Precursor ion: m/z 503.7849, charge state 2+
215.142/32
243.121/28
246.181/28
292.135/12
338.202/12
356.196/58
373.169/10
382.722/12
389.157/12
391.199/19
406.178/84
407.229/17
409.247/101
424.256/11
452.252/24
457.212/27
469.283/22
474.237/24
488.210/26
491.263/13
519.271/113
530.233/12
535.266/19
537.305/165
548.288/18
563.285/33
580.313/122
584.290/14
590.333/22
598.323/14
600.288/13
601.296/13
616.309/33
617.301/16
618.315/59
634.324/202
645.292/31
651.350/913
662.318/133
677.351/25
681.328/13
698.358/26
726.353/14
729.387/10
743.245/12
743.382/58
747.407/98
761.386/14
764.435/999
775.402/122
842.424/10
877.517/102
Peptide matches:
* ELLNQYVK (confident)
Formula: C46H75N11O14
Monoisotopic mass: 1005.5495 Da
Mass error: +5.7 ppm
Explained intensity: 74%
Bonds covered: 6 of 7
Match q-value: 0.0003
Measured neutral mass: 1005.555 Da
Order not fixed by the main ion series: V7-K8
Marked peaks:
- 215.142: a2
- 246.181: y2
- 356.196: internal-LNQ
- 382.722: y6++
- 391.199: internal-QYV
- 409.247: y3
- 452.252: b4-H2O
- 469.283: internal-LLNQ
- 537.305: y4
- 580.313: b5-H2O
- 598.323: b5
- 634.324: y5-NH3
- 651.350: y5
- 743.382: b6-H2O
- 747.407: y6-NH3
- 761.386: b6
- 764.435: y6
- 877.517: y7

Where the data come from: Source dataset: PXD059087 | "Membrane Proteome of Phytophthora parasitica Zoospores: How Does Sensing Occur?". Derived from Phytophthora nicotianae. Experimental condition: material: zoospore flagella membrane fraction; time: zoospore stage; medium: V8 liquid medium, then 2% water agar for 7 days, zoospores released in water; extract: membrane-enriched (Mem-PER), SDS-PAGE gel band in-gel tryptic digest. The peptides come from proteins digested with trypsin. The measurements were made on timsTOF Pro.